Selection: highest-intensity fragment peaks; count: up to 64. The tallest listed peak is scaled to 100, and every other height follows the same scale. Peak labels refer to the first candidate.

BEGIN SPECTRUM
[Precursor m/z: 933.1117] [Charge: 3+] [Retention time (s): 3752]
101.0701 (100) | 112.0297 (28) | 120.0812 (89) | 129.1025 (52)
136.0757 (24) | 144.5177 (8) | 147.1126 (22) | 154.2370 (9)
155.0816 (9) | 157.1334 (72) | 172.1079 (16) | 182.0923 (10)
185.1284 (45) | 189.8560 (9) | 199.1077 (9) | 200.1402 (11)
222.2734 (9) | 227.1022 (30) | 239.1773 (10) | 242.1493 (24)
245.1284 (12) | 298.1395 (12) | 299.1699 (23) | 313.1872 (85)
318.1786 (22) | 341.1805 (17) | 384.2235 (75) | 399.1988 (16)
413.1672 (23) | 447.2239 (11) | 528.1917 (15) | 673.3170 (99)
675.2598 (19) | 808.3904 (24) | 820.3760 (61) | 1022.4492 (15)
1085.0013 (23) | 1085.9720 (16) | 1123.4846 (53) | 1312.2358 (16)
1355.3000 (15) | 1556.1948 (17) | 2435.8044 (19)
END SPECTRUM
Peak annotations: [(147.1126, "y1 +K"), (318.1786, "y3 +NG"), (447.2239, "y4 +E"), (673.3170, "y6 +PE"), (820.3760, "y7 +F"), (1022.4492, "y9 +SD"), (1123.4846, "y10 +T"), (185.1284, "b2 +AL"), (313.1872, "b3 +Q"), (384.2235, "b4 +A"), (129.1025, "y1-H2O"), (157.1334, "a2"), (199.1077, "internal PE-CO"), (227.1022, "internal PE"), (242.1493, "internal LQ"), (245.1284, "internal FP"), (298.1395, "internal PEA"), (299.1699, "internal QAV"), (413.1672, "internal PEAD"), (528.1917, "internal PEADD"), (675.2598, "internal PEADDF"), (101.0701, "imm. Q"), (120.0812, "imm. F")]
Peptide matches:
  ALQAVFPEADDFKEITSDFPEENGK [fairly high]
PTMs: none; Elemental formula: C125H185N29O44; Calculated mass: 2796.3130 Da; Error: +0.1 ppm; Backbone bonds with an ion: 10 of 24; From protein: Na(+)-translocating NADH-quinone reductase subunit C (nqrC, S5ZZH2); Position in protein: 44-68; Residues the ladder does not order: A1-L2, V5-I15, S17-D18, P20-E21, N23-G24

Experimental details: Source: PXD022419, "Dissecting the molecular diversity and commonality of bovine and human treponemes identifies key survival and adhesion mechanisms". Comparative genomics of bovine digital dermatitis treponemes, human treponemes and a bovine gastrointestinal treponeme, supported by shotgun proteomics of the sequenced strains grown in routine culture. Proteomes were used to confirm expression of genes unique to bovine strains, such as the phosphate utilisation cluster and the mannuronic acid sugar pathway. The digest was prepared with trypsin. Instrument | Q Exactive.